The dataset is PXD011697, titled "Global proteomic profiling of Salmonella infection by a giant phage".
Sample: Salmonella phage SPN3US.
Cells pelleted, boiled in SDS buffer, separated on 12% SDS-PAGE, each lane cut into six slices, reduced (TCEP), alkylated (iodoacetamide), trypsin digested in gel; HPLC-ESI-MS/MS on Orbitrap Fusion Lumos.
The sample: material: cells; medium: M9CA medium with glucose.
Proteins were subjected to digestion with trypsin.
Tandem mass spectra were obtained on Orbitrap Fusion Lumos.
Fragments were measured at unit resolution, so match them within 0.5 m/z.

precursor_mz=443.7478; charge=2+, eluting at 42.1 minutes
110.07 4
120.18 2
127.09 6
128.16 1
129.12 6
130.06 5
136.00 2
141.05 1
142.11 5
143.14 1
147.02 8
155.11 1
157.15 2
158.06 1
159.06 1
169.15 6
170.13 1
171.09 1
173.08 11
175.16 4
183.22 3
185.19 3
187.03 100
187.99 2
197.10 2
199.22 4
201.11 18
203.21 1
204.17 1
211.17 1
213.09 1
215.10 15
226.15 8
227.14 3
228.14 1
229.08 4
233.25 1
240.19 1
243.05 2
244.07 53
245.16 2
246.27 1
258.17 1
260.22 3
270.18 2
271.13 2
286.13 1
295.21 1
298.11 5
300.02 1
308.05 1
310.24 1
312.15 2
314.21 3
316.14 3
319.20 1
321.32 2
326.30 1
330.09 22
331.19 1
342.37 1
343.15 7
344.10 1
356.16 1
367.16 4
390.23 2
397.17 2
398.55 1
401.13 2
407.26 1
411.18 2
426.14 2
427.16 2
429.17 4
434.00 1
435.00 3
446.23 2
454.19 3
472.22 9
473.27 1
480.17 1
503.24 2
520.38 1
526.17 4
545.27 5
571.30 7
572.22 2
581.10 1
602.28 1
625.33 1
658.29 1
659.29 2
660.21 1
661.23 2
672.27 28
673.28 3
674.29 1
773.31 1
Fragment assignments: 187.03: a2+, 244.07: y2+, 672.27: y6+, 215.10: b2+, 472.22: y4+, 147.02: y1+, 226.15: y2-H2O+, 571.30: y5+, 343.15: y3+, 129.12: y1-H2O+, 298.11: b3-H2O+, 526.17: b5-H2O+, 673.28: y6+ 13C, 454.19: y4-H2O+, 316.14: b3+, 572.22: y5+ 13C, 473.27: y4+ 13C
Candidates:
1. DVTVEVPK (99%)
Modifications: none
Formula: C39H67N9O14
Mass error: +0.3 ppm
Matched intensity: 56%
Cleavages seen: 6 of 7
From protein: Uncharacterized protein (SPN3US_0083, G5DEH6)
Species: Salmonella phage
Measured neutral mass: 885.481 Da
Order taken from the database: D1-V2